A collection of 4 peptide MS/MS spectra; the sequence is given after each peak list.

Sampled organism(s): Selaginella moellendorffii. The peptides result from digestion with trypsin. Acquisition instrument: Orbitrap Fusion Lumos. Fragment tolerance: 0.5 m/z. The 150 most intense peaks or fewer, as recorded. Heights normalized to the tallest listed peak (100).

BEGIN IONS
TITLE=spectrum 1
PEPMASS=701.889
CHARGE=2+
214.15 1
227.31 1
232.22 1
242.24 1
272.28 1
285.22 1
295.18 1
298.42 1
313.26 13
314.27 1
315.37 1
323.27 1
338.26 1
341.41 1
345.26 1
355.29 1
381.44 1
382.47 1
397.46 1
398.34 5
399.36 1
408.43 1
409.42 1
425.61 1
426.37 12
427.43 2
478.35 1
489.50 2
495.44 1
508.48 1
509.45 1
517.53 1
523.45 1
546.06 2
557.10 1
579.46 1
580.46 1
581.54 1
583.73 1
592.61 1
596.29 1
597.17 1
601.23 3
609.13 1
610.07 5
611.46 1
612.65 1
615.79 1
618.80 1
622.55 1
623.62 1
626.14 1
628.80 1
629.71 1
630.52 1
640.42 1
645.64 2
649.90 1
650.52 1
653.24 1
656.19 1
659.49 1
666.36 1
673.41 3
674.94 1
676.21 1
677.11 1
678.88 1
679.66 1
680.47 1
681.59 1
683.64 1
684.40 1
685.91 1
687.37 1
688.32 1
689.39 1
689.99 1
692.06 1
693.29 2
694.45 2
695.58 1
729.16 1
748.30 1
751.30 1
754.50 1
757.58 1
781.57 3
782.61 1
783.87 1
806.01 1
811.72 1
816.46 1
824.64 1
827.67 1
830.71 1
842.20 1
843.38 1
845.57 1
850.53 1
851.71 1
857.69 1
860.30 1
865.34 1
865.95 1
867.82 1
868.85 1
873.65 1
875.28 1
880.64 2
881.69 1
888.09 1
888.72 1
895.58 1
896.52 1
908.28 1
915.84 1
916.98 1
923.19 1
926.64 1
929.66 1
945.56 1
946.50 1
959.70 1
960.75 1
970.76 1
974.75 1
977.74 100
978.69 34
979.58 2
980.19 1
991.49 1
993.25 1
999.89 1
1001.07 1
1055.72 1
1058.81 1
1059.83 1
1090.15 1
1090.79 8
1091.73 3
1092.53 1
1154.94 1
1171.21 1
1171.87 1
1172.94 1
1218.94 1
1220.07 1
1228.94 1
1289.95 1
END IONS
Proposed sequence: IAQIPVSDAYLGR
P(correct): 99%
Explained intensity: 79%; From protein: ATP synthase subunit alpha (atpA, C7B2E9)
Labelled peaks:
- y9, 977.74
- y9 13C, 978.69
- b3, 313.26
- b4, 426.37
- y10, 1090.79
- a4, 398.34
- y11 2+, 610.07
- y11-H2O 2+, 601.23
- y10 13C, 1091.73
- y7, 781.57
- y9 2+, 489.50
- p-H2O 2+, 693.29
- b4 13C, 427.43
- y7 13C, 782.61

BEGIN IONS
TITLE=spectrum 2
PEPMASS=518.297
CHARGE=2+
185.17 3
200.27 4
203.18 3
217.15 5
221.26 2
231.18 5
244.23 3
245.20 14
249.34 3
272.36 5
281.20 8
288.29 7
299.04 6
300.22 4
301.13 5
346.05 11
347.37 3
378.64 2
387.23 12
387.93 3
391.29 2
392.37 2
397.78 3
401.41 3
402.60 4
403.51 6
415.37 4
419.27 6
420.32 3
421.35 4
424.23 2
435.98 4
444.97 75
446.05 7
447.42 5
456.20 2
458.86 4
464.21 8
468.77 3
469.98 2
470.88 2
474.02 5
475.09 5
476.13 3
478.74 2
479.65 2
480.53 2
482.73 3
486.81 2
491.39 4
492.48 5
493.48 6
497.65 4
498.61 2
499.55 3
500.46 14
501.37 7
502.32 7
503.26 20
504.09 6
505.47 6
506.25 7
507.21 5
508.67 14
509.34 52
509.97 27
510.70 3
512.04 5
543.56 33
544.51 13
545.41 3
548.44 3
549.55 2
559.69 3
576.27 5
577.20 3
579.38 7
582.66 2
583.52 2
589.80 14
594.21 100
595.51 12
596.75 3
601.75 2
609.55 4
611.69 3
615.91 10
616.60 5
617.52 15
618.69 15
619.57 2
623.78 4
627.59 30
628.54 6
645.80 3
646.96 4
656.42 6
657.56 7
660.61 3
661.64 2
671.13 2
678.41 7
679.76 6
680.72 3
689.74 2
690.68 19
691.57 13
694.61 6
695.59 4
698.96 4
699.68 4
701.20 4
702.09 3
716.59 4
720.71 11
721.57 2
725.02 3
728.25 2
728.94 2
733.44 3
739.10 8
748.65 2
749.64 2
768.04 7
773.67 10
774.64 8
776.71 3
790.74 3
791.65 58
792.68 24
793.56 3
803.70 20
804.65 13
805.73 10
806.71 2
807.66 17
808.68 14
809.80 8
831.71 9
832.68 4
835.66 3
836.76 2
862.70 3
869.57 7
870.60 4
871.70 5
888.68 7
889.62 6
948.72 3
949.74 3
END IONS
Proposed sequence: FPTFPVSIK
P(correct): 99%
Explained intensity: 27%
Labelled peaks:
- y8 2+, 444.97
- y7, 791.65
- p-H2O 2+, 509.34
- y5, 543.56
- y7 13C, 792.68
- y6, 690.68
- b2, 245.20
- y5 13C, 544.51
- y6 2+ or b3, 346.05
- y7-H2O, 773.67
- y8, 888.68
- b4, 493.48
- y3, 347.37

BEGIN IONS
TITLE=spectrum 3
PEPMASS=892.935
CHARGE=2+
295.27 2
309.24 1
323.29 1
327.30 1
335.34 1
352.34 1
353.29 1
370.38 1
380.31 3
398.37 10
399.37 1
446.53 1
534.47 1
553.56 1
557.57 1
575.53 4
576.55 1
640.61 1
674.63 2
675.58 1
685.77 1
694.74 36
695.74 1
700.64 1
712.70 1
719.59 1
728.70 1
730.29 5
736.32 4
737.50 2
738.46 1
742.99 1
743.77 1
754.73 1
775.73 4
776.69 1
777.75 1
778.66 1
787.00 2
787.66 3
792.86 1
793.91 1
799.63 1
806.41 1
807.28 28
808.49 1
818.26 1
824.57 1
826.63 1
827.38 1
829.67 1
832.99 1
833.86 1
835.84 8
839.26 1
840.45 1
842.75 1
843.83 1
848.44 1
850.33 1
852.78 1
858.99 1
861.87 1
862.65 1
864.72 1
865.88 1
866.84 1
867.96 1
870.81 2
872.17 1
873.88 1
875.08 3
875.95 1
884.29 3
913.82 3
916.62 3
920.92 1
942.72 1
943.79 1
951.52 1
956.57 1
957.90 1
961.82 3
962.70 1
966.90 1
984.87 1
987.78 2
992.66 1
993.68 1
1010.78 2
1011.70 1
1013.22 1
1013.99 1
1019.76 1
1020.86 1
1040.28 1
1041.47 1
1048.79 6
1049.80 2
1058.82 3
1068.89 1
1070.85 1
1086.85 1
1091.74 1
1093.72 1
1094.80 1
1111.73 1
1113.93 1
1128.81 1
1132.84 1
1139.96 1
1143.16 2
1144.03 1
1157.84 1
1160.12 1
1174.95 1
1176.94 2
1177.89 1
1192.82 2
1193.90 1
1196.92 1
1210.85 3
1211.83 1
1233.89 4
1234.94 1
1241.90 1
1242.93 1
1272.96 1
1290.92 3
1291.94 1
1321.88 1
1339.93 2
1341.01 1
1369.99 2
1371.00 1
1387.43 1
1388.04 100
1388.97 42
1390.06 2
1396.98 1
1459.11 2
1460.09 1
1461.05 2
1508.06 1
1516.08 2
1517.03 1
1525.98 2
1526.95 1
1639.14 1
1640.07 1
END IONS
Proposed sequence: DGPGAPGGQSWTVEWLK
P(correct): 99%
Explained intensity: 67%
Labelled peaks:
- y12, 1388.04
- y12 13C, 1388.97
- y12 2+, 694.74
- y15 2+, 807.28
- b5, 398.37
- y16 2+, 835.84
- y8, 1048.79
- y13 2+, 730.29
- y6, 775.73
- y10, 1233.89
- y4, 575.53
- y11, 1290.92
- y7, 961.82
- b5-H2O, 380.31
- p-H2O 2+, 884.29
- b13, 1210.85
- b14, 1339.93
- b13-H2O, 1192.82
- y8 13C, 1049.80
- b14 13C, 1341.01
- y10 13C, 1234.94
- y6 13C, 776.69
- y7 13C, 962.70
- y11 13C, 1291.94
- b5 13C, 399.37
- b13 13C, 1211.83
- b13-H2O 13C, 1193.90
- y4 13C, 576.55

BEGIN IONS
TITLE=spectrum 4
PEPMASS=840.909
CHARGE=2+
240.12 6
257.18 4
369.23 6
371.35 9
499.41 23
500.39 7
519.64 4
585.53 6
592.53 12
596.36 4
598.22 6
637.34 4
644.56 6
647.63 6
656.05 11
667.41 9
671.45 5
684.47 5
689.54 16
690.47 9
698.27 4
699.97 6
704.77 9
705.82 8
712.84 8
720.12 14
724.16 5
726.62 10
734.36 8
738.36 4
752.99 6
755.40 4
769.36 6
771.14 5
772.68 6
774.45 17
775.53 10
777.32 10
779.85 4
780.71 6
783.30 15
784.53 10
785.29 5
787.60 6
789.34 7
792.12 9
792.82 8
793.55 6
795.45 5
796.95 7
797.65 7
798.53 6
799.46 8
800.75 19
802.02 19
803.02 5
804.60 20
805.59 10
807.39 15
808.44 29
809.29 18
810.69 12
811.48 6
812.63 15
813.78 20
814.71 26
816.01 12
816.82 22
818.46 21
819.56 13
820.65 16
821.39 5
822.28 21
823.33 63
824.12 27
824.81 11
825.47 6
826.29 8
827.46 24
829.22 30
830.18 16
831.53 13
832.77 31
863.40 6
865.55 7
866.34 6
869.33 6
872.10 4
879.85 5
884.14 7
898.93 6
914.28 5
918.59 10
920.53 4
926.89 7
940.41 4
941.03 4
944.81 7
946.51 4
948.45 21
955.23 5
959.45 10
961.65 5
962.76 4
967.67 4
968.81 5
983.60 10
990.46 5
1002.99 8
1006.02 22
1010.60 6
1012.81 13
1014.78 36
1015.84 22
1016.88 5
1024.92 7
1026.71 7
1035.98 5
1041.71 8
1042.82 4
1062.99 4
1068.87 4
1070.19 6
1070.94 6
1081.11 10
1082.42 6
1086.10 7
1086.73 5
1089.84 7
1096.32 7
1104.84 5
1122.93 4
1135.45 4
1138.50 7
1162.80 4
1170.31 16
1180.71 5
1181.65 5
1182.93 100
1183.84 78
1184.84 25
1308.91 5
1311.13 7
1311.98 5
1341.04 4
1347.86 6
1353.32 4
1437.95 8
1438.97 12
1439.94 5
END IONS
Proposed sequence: (+42.01)-AEQQPAPVESTQEPK
P(correct): 95%
Explained intensity: 26%; From protein: Uncharacterized protein (SELMODRAFT_447462, D8SZP3)
Labelled peaks:
- y11, 1182.93
- y11 13C, 1183.84
- y9, 1014.78
- b4, 499.41
- y9 13C, 1015.84
- y7, 818.46
- y6, 689.54
- y13 2+, 720.12
- y7 13C, 819.56
- y13, 1438.97
- y12 2+, 656.05
- b6, 667.41
- b3, 371.35
- y6 13C, 690.47
- b13, 1437.95
- b4 13C, 500.39
- y5-NH3, 585.53
- y13 13C, 1439.94
- b11, 1180.71
- b12, 1308.91
- b11 13C, 1181.65
- b11-H2O, 1162.80
- b5, 596.36